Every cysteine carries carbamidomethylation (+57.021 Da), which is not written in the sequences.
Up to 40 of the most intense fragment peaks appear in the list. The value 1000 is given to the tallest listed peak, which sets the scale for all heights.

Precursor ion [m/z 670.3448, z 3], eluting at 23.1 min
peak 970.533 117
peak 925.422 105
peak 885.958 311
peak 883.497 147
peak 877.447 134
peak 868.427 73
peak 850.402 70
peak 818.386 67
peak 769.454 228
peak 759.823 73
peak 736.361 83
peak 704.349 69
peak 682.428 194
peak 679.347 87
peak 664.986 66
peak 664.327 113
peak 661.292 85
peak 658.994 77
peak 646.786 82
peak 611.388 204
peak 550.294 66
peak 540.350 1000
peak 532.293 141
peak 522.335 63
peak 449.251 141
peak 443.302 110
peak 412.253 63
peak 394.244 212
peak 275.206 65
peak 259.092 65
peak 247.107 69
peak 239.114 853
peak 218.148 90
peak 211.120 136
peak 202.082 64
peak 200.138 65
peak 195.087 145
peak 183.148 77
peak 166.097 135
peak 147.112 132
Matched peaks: [(147.112, "y1"), (200.138, "internal AK"), (202.082, "internal NS"), (211.120, "a2"), (239.114, "b2"), (275.206, "y2"), (394.244, "internal PPAK"), (443.302, "y4"), (449.251, "b4"), (532.293, "b5-H2O"), (540.350, "y5"), (550.294, "b5"), (611.388, "y6"), (679.347, "b6-H2O"), (682.428, "y7"), (769.454, "y8"), (868.427, "b8"), (877.447, "y18-NH3^2"), (883.497, "y9"), (885.958, "y18^2"), (970.533, "y10")]
Candidates, best first:
1. HTPITFGNGNSNSAAPPAKK (99%)
PTMs: none
Molecular formula: C87H137N27O28
Precursor mass error: -0.0 ppm
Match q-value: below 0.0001
Protein: Apoptosis inhibitor 5 (A0A7M7Q944)
Neutral mass: 2008.013 Da
Order not fixed by the main ion series: H1-T2, P3-I4, F6-N8, G9-N10, P17-A18

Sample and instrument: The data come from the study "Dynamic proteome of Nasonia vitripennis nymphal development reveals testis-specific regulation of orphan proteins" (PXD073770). Origin (species): Nasonia vitripennis. Enzyme used for proteolysis: trypsin. Acquired on Q Exactive HF.